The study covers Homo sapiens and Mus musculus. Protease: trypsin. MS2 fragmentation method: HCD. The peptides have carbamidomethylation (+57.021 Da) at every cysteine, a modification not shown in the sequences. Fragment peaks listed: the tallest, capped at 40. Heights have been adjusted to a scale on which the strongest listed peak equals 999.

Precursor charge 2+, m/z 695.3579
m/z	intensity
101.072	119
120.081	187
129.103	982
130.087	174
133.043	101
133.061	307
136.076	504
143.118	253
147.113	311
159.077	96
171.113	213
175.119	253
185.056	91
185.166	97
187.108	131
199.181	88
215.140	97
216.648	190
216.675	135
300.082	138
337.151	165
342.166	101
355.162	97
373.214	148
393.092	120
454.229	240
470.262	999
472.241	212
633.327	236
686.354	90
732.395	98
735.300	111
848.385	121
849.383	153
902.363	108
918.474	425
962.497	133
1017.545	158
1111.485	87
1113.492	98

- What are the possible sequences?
  EDKVWVYPPEK
Probability correct: 0.99

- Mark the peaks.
  147.113 y1; 470.262 y4; 633.327 y5; 732.395 y6; 918.474 y7; 1017.545 y8; 472.241 b4; 129.103 y1-18; 130.087 y1-17; 355.162 b3-18; 454.229 b4-18; 686.354 precursor-18^2+; 136.076 imm(Y)

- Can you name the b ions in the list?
  b4.

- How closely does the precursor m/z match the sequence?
  The m/z calculates to 695.3561, so the error is +2.6 ppm.

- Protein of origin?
  Hemopexin (Hpx, Q91X72, Mus musculus), residues 112 to 122; it is shared, with other genes numbering 1.

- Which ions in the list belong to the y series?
  y1, y4, y5, y6, y7 and y8.